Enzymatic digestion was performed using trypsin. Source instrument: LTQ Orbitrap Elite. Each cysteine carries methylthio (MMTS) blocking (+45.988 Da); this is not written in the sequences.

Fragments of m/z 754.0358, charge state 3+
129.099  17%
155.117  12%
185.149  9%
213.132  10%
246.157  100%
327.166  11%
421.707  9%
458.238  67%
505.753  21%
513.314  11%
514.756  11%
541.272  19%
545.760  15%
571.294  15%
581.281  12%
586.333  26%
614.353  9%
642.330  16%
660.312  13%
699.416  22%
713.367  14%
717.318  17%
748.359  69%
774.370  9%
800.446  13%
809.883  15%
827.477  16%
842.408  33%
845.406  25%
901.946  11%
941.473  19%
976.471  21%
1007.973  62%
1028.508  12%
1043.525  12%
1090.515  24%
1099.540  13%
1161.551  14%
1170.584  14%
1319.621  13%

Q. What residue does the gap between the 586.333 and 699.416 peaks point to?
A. Subtraction gives 113.083, which matches the residue mass of leucine or isoleucine (L/I) (113.084).

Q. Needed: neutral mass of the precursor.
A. Using (m/z − 1.00728) × 3, the mass is 2259.086 Da.

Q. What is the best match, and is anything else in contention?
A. (+26.02)-KGDMLAAEVSAANCQLKPDAR
ID confidence: fairly high, 85%
Other candidates: none found

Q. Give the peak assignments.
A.
246.157	y2
748.359	p-NH3³⁺
458.238	y4
1007.973	b19²⁺
842.408	b8
586.333	y5
845.406	y16²⁺
1090.515	y9
699.416	y6
505.753	b10-H2O²⁺
976.471	y8
941.473	b9
541.272	b11-H2O²⁺
717.318	b14²⁺
642.330	b6
827.477	y7
809.883	y15²⁺
571.294	b5
545.760	y9²⁺
1161.551	y10
713.367	b7
1170.584	b12
1099.540	b11
660.312	y12²⁺
1319.621	y12
1028.508	b10
581.281	y10²⁺
155.117	b1
514.756	b10²⁺
327.166	b3
421.707	b8²⁺
774.370	y14²⁺